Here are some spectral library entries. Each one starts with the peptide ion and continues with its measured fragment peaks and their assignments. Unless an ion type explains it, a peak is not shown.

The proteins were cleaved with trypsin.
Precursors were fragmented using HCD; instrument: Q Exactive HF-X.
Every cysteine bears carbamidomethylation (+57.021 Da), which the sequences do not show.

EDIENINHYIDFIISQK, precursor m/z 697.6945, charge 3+
101.073=15 <imm. Q>
102.057=49 <a1>
110.073=20 <imm. H>
120.083=55 <imm. F>
129.104=33 <y1-H2O>
130.088=14 <y1-NH3>
136.078=33 <imm. Y>
147.115=37 <y1>
201.126=24 <internal IS>
215.142=41 <internal IE-CO>
216.100=14 <internal SQ>
217.085=26 <a2>
227.069=49 <b2-H2O>
228.137=13 <internal NI>
243.137=58 <internal IE>
244.096=18 <internal EN>
245.080=77 <b2>
252.112=19 <internal NH>
258.148=16 <y2-NH3>
275.174=16 <y2>
340.154=38 <b3-H2O>
358.164=13 <b3>
362.208=100 <y3>
376.191=14 <internal IDF>
469.198=15 <b4-H2O>
475.294=74 <y4>
588.380=28 <y5>
632.347=22 <y10²⁺>
680.859=13 <y11-NH3²⁺>
689.372=32 <y11²⁺>
735.451=35 <y6>
745.908=26 <y12²⁺>
794.424=13 <y13-NH3²⁺>
802.936=52 <y13²⁺>
803.436=59 <y13²⁺ M+1>
850.474=60 <y7>
858.449=31 <y14-H2O²⁺>
858.949=41 <y14-NH3²⁺>
867.456=63 <y14²⁺>
924.001=26 <y15²⁺>
963.567=29 <y8>
1126.623=32 <y9>
Reliability: 99%

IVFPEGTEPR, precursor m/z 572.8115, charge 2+
102.057=5 <imm. E>
120.083=41 <imm. F>
175.122=9 <y1>
185.167=69 <a2>
199.111=6 <internal PE-CO>
213.163=90 <b2>
217.137=7 <internal FP-CO>
227.106=8 <internal PE>
245.133=6 <internal FP>
272.175=36 <y2>
360.233=4 <b3>
374.179=3 <internal FPE>
384.196=5 <y3-NH3>
393.198=82 <y7²⁺>
466.733=35 <y8²⁺>
514.220=5 <internal PEGTE>
559.291=30 <y5>
670.328=3 <y6-H2O>
688.334=25 <y6>
785.389=100 <y7>
932.459=46 <y8>
1031.531=5 <y9>
Reliability: 99%

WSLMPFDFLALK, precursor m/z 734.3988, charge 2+
104.055=4 <imm. M>
129.104=6 <y1-H2O>
130.088=5 <y1-NH3>
147.115=11 <y1>
159.094=54 <imm. W>
201.126=4 <internal SL>
217.138=7 <internal LM-CO>
245.134=3 <internal LM>
246.127=9 <a2>
256.111=45 <b2-H2O>
260.200=8 <y2>
274.122=31 <b2>
331.238=9 <y3>
342.187=3 <internal LMP>
360.160=14 <internal PFD>
369.197=80 <b3-H2O>
387.207=30 <b3>
444.323=7 <y4>
447.230=3 <internal DFLA>
475.777=14 <y8²⁺>
490.257=3 <a4>
507.230=9 <internal PFDF>
518.247=3 <b4>
541.299=2 <y9²⁺>
591.393=12 <y5>
620.316=10 <internal PFDFL>
691.354=19 <internal PFDFLA>
706.423=6 <y6>
725.885=25 <p-NH3²⁺>
853.494=4 <y7>
950.546=100 <y8>
1081.587=21 <y9>
1194.673=14 <y10>
1281.707=11 <y11>
Reliability: 99%